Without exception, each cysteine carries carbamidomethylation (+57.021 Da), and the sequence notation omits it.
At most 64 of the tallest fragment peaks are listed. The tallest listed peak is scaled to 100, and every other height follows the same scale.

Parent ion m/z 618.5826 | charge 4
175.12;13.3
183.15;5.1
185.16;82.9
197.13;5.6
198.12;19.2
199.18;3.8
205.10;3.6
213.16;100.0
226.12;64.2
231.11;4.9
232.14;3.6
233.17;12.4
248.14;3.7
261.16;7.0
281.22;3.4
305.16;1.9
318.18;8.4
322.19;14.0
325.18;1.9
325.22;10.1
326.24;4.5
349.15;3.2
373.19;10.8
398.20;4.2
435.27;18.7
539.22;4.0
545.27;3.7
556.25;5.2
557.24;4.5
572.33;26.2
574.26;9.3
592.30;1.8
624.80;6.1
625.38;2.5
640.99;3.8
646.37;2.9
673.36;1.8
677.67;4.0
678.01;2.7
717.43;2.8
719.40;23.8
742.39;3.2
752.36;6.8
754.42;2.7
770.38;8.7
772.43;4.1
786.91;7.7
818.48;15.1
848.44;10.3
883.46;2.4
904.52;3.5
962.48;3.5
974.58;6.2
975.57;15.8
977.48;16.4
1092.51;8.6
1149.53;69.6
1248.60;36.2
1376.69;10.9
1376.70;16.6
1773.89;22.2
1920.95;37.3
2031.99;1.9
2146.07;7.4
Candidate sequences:
  VLIPQFGGSPVKVGDEEFHLFR (0.99)
Modifications: none; Chemical formula: C116H175N29O31; Matched intensity: 81%; Backbone bonds with an ion: 16 of 21; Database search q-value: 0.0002; Protein match: 10 kDa heat shock protein (BJF96_g10250, A0A2J8FH38); Position in protein: 73-94; Observed mass: 2470.301 Da; Order not fixed by the main ion series: V1-L2, P4-Q5, G7-S9, P10-V11
Ions assigned:
mz,ion
213.16,b2
185.16,a2
1149.53,y9
226.12,int(PQ)
1920.95,y17
1248.60,y10
572.33,y4
719.40,y5
1773.89,y16
198.12,int(PQ-CO)
435.27,y3
1376.70,y11
977.48,y7
322.19,y2
175.12,y1
233.17,int(LF-CO)
373.19,int(PQF)
848.44,y6
325.22,int(PVK)
574.26,int(PQFGGS)
1092.51,y8
786.91,y13++
2146.07,y19
261.16,int(LF)
624.80,y10++
197.13,int(PV)
326.24,b3
640.99,y17+++
205.10,int(FG)
349.15,int(FGGS)
2031.99,y18-NH3
305.16,y2-NH3

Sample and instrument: The biological source of the sample is Verticillium dahliae JR2. Sample details: strain: JR2; material: mycelium; medium: potato dextrose medium; time: 5 days growth; extract: GFP-Trap pull-down eluate. The proteins underwent trypsin digestion. MS used: Q Exactive HF. Fragment peaks have been charge-reduced to 1+ wherever their charge could be determined.